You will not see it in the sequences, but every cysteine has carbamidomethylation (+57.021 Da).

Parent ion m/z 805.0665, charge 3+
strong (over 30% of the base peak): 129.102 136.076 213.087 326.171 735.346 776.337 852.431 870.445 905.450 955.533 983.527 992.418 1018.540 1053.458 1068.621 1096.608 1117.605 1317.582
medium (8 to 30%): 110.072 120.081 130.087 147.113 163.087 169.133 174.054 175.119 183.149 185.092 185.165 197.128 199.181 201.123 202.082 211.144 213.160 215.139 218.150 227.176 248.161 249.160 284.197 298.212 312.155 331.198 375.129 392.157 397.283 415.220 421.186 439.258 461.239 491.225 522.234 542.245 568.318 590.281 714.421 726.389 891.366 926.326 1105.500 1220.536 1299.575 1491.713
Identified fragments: 129.102 -> y1-H2O, 130.087 -> y1-NH3, 147.113 -> y1, 183.149 -> internal-LP-CO, 185.092 -> internal-PD-CO, 197.128 -> internal-LT-H2O, 199.181 -> internal-IL-CO, 201.123 -> y2-NH3, 211.144 -> internal-LP, 213.087 -> internal-PD, 215.139 -> internal-LT, 218.150 -> y2, 227.176 -> internal-IL, 326.171 -> internal-LPD, 439.258 -> internal-ILPD, 461.239 -> y4, 542.245 -> internal-PDLTD, 590.281 -> y5, 726.389 -> b6, 776.337 -> y7, 852.431 -> b8-H2O, 870.445 -> b8, 891.366 -> y8, 955.533 -> a9, 983.527 -> b9, 992.418 -> y9, 1068.621 -> a10, 1096.608 -> b10, 1105.500 -> y10, 1220.536 -> y11, 1299.575 -> y12-H2O, 1317.582 -> y12
Rank 1: DRVNLQGSILPDLTDGEENEAK
Match probability: 0.99
Modified residues: none; Molecular formula: C100H165N29O40; Share of listed intensity explained: 61%; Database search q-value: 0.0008; Protein match: Uncharacterized protein LOC118279862 isoform X1 (LOC118279862, A0A9R0F370); Location: 36-57; Stretches of unproven order: D1-Q6, G7-S8, G16-E17, N19-E20

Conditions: The study's record names Spodoptera frugiperda and Trichoplusia ni. Sample details: strain: Sf21; material: cells; extract: tryptic peptides, high pH reversed-phase prefractionated; method: MaxQuant Andromeda peak list, HCD FTMS. The enzyme used for digestion was trypsin. Processing: isotope clusters collapsed and converted to charge 1; other peaks left as measured.